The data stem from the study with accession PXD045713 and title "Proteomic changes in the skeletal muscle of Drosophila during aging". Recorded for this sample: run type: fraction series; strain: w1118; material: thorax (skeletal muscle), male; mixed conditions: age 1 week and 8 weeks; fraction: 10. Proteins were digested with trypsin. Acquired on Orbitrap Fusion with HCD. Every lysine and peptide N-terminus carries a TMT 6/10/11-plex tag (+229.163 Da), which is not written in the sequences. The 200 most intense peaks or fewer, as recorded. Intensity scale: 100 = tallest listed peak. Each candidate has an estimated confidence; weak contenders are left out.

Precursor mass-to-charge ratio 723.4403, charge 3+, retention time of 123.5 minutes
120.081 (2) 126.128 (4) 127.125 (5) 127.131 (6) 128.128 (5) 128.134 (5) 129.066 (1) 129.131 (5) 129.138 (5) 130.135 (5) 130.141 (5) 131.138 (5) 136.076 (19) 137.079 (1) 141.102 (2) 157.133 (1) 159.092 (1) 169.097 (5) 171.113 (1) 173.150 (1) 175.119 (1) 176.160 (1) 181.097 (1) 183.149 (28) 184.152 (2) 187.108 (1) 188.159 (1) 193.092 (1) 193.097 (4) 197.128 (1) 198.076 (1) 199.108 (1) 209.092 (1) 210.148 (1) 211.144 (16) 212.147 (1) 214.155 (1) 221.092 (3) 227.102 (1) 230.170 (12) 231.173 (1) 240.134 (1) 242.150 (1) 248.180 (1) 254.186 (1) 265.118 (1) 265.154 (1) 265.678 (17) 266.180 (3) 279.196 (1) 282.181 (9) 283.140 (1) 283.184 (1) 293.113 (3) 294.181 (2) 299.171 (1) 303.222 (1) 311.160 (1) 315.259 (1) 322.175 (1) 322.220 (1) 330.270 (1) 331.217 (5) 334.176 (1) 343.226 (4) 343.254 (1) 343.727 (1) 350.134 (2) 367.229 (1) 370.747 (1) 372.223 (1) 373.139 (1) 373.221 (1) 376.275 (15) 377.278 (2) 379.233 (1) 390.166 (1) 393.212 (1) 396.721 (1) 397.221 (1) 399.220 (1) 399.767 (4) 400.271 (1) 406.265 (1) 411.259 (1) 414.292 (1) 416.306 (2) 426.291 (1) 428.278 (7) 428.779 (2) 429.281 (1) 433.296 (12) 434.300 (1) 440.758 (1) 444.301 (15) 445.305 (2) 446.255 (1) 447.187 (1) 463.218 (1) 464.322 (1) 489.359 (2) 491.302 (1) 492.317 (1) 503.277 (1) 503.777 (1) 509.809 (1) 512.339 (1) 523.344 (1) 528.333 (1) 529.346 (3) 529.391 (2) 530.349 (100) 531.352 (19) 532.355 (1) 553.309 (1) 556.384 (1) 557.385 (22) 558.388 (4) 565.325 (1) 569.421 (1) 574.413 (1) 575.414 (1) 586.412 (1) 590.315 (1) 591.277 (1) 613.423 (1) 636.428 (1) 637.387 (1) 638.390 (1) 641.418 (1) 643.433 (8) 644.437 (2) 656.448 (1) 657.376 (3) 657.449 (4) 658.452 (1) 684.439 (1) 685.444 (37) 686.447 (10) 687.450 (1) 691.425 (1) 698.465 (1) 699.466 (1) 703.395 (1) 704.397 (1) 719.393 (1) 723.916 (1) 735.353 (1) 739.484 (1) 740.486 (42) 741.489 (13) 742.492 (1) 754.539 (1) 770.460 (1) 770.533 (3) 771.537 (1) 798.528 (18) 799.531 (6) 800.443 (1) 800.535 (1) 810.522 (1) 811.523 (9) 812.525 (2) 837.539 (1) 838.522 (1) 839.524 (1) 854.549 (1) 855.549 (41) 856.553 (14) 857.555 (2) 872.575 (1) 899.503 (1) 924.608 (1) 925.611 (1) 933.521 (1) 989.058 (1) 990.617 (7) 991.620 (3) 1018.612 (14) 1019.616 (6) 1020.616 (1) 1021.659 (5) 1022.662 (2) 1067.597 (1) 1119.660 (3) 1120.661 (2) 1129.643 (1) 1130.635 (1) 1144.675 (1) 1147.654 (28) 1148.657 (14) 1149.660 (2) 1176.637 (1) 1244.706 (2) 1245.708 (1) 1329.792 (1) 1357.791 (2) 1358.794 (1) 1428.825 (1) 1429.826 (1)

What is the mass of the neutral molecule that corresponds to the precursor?
Using (m/z − 1.00728) × 3, the mass is 2167.299 Da.

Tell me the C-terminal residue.
K = lysine.

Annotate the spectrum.
376.275: y_1, 433.296: y_2, 530.349: y_3, 265.678: y_3^2, 643.433: y_4, 322.220: y_4^2, 740.486: y_5, 370.747: y_5^2, 811.523: y_6, 406.265: y_6^2, 924.608: y_7, 1021.659: y_8, 331.217: b_1, 444.301: b_2, 557.385: b_3, 685.444: b_4, 798.528: b_5, 855.549: b_6, 1018.612: b_7, 1147.654: b_8, 1244.706: b_9, 1357.791: b_10, 1428.825: b_11, 512.339: y_3-H2O, 426.291: b_2-H2O, 837.539: b_6-H2O, 838.522: b_6-NH3, 1129.643: b_8-H2O, 1130.635: b_8-NH3, 303.222: a_1, 416.306: a_2, 529.391: a_3, 657.449: a_4, 770.533: a_5, 990.617: a_7, 1119.660: a_8, 1329.792: a_10, 141.102: int. AP-CO, 169.097: int. AP, 171.113: int. LG, 183.149: int. PI-CO, 193.097: int. GY-CO, 199.108: int. EP-CO, 209.092: int. EP-H2O, 211.144: int. PI, 214.155: int. IQ-CO, 221.092: int. GY, 227.102: int. EP, 242.150: int. IQ, 265.118: int. YE-CO, 282.181: int. PIA, 293.113: int. YE, 299.171: int. QLG, 334.176: int. LGY, 350.134: int. GYE, 379.233: int. PIAP, 390.166: int. YEP, 447.187: int. GYEP, 463.218: int. LGYE, 492.317: int. PIAPL, 136.076: imm. Y, 230.170: tag ion, 126.128: tag reporter, 127.125: tag reporter, 127.131: tag reporter, 128.128: tag reporter, 128.134: tag reporter, 129.131: tag reporter, 129.138: tag reporter, 130.135: tag reporter, 130.141: tag reporter, 131.138: tag reporter, 137.079: imm. Y M+1, 184.152: int. PI-CO M+1, 212.147: int. PI M+1, 231.173: tag ion M+1, 266.180: y_3^2 M+1, 283.184: int. PIA M+1, 377.278: y_1 M+1, 434.300: y_2 M+1, 445.305: b_2 M+1, 531.352: y_3 M+1, 532.355: y_3 M+2, 558.388: b_3 M+1, 644.437: y_4 M+1, 658.452: a_4 M+1, 686.447: b_4 M+1, 687.450: b_4 M+2, 741.489: y_5 M+1, 742.492: y_5 M+2, 771.537: a_5 M+1, 799.531: b_5 M+1, 800.535: b_5 M+2, 812.525: y_6 M+1, 839.524: b_6-NH3 M+1, 856.553: b_6 M+1, 857.555: b_6 M+2, 925.611: y_7 M+1, 991.620: a_7 M+1, 1019.616: b_7 M+1, 1020.616: b_7 M+2, 1022.662: y_8 M+1, 1120.661: a_8 M+1, 1148.657: b_8 M+1, 1149.660: b_8 M+2, 1245.708: b_9 M+1, 1358.794: b_10 M+1, 1429.826: b_11 M+1

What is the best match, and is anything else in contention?
TLIQLGYEPIAPLPGK, probability 99%

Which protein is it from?
LD43650p (Mtch, Q9V3Y4), residues 39 to 54.

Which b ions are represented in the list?
b1, b2, b3, b4, b5, b6, b7, b8, b9, b10 and b11.